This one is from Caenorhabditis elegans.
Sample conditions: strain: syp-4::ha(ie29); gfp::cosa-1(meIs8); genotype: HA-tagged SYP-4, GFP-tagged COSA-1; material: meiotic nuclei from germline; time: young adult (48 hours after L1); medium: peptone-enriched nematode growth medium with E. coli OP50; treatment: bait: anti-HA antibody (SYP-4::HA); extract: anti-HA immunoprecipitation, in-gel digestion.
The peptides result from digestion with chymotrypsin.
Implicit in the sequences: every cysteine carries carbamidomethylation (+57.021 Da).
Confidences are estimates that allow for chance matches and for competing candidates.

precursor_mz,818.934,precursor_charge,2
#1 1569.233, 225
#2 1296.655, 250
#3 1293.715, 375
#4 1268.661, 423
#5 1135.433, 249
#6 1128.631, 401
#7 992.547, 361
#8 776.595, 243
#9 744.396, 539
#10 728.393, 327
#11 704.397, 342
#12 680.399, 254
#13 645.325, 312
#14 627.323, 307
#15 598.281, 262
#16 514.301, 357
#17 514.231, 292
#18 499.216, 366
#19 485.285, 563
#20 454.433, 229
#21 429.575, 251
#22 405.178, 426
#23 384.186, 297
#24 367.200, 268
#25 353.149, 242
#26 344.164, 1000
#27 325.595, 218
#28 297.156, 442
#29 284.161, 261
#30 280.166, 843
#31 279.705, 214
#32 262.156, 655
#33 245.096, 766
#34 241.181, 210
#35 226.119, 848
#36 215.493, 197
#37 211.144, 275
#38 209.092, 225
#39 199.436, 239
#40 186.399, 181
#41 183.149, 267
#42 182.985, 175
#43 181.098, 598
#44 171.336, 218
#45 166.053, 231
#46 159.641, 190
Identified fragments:
992.547  y9
1293.715  y12
245.096  b2
344.164  b3
645.325  b6
744.396  b7
181.098  b2-CH4SO
280.166  b3-CH4SO
367.200  b4-CH4SO
514.231  b5-H2O
627.323  b6-H2O
680.399  b7-CH4SO
284.161  PVS internal
Match: M(+15.99)PVSTIVVDSANKIF
Confidence: 90%
Also possible: none in contention
PTMs: oxidation on M1 | Formula: C73H121N17O23S | Monoisotopic mass: 1635.8542 Da | Intensity explained: 38% | Precursor neutral mass: 1635.853 Da | Termini: one end was not made by the enzyme